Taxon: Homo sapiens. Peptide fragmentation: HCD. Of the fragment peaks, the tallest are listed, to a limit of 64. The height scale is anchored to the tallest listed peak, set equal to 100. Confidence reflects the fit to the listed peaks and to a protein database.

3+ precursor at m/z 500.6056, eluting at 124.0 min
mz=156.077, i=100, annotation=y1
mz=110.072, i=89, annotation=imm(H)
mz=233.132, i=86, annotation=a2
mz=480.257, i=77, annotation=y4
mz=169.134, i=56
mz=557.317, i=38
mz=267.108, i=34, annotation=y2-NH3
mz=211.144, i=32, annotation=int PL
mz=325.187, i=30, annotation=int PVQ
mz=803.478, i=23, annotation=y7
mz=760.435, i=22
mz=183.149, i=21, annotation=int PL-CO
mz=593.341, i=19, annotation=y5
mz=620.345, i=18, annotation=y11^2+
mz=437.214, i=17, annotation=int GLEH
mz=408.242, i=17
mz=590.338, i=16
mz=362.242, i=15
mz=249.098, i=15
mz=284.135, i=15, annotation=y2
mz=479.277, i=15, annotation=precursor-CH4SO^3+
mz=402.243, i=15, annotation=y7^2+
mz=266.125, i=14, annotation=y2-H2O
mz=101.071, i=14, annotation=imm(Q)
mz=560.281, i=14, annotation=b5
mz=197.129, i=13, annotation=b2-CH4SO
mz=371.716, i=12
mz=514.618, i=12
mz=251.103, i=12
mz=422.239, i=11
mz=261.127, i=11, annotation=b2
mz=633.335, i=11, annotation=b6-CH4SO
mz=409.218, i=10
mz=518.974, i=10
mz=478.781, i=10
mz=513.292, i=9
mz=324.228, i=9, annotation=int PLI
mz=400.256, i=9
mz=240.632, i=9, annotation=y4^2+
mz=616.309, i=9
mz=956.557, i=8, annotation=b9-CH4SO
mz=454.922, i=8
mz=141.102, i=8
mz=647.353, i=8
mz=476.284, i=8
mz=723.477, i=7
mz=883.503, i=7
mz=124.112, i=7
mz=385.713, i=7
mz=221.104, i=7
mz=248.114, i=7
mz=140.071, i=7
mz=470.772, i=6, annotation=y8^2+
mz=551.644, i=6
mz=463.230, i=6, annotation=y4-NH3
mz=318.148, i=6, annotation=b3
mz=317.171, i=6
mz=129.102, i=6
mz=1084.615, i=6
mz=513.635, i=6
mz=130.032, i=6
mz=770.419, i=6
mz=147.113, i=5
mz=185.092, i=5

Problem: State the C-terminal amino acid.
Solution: H = histidine.

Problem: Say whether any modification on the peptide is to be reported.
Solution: Yes, record oxidation on M1.

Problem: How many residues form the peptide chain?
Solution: 13 residues long.

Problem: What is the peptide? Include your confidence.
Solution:
#1 M(+15.99)IGLEHPLIPVQH [confident, 99%]

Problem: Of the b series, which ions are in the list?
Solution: b2, b3 and b5.

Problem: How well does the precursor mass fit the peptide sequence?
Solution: Theoretical m/z 500.6061; mass error -1.1 ppm.

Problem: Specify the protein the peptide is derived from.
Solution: Dimethylglycine dehydrogenase, mitochondrial (DMGDH, Q9UI17), residues 258 to 270.

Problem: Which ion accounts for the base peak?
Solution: The ion at m/z 156.077 is y1, corresponding to the last residue (H), charge 1+.